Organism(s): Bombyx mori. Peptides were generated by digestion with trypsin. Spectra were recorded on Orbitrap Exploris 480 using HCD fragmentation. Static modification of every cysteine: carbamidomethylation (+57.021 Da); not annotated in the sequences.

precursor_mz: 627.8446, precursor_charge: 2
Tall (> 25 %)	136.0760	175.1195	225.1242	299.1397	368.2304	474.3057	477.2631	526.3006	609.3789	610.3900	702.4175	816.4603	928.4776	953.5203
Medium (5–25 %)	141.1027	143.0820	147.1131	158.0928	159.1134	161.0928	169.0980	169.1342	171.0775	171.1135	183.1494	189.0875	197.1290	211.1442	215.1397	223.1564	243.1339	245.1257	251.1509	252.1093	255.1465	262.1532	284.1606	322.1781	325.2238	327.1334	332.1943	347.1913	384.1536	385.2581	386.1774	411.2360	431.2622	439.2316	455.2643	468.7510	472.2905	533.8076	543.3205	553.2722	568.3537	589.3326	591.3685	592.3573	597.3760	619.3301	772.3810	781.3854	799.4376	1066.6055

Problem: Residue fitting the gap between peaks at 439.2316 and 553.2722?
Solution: Gap of 114.0406 observed, consistent with residue mass 114.0429 for asparagine (N).

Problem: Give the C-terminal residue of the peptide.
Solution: Arginine, written R.

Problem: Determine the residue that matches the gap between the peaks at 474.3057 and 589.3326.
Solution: The observed gap, 115.0269, agrees with the residue mass of aspartate (D), 115.0269.

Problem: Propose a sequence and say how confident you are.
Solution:
* STIHNLDIVSR | 99%

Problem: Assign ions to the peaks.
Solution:
y1	175.12
y7	816.46
y8++	477.26
y8	953.52
y6	702.42
y4	474.31
y5	589.33
b2	189.09
y1-NH3	158.09
b4	439.23
y8-NH3++	468.75
a4	411.24
y9++	533.81
y9	1066.61
b7	781.39
a2	161.09
b3-H2O	284.16
y7-NH3	799.44
b2-H2O	171.08
y2-NH3	245.13
b5	553.27
y2	262.15
precursor-NH3++	619.33

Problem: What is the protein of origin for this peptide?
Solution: Ketosynthase family 3 (KS3) domain-containing protein (A0A8R2M228), residues 1823 to 1833; number of other genes with the same peptide: 2.